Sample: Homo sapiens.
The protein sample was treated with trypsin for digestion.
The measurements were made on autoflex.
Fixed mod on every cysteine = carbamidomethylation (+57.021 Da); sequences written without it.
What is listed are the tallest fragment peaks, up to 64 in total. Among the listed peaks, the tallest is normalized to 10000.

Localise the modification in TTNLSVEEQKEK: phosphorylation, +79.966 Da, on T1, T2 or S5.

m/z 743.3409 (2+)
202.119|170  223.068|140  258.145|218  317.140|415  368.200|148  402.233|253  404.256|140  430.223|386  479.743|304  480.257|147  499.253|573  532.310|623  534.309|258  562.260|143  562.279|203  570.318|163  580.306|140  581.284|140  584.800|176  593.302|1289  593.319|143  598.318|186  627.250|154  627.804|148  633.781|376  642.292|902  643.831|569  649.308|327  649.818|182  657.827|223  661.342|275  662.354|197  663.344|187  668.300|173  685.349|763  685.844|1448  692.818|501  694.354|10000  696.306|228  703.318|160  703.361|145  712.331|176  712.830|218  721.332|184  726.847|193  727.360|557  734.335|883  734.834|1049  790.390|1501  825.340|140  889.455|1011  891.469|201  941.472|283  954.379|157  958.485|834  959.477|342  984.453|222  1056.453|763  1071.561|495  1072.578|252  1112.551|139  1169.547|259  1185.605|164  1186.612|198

Site = S5; peptide = TTNLS(+79.97)VEEQKEK. Ion evidence (b3 at 317.140, y10 2+ at 642.292 and y8 at 1056.453) fits S5, not T2. The observation of y10 2+ at 642.292, y11 2+ at 692.818 and y8 at 1056.453 is consistent with S5 and inconsistent with T1.

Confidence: near certain
Fragment annotation:
* 404.256 = y3
* 532.310 = y4
* 661.342 = y5
* 790.390 = y6
* 889.455 = y7
* 1056.453 = y8
* 1169.547 = y9
* 642.292 = y10 2+
* 692.818 = y11 2+
* 317.140 = b3
* 430.223 = b4
* 696.306 = b6
* 825.340 = b7
* 954.379 = b8
* 258.145 = y2-H2O
* 958.485 = y8-H3PO4
* 479.743 = y8-H3PO4 2+
* 1071.561 = y9-H3PO4
* 1185.605 = y10-H3PO4
* 593.302 = y10-H3PO4 2+
* 633.781 = y10-NH3 2+
* 643.831 = y11-H3PO4 2+
* 499.253 = b5-H3PO4
* 598.318 = b6-H3PO4
* 727.360 = b7-H3PO4
* 984.453 = b9-H3PO4
* 1112.551 = b10-H3PO4
* 402.233 = a4
* 668.300 = a6
* 694.354 = p-H3PO4 2+
* 734.335 = p-H2O 2+
* 734.834 = p-NH3 2+
* 1186.612 = y10-H3PO4 isotope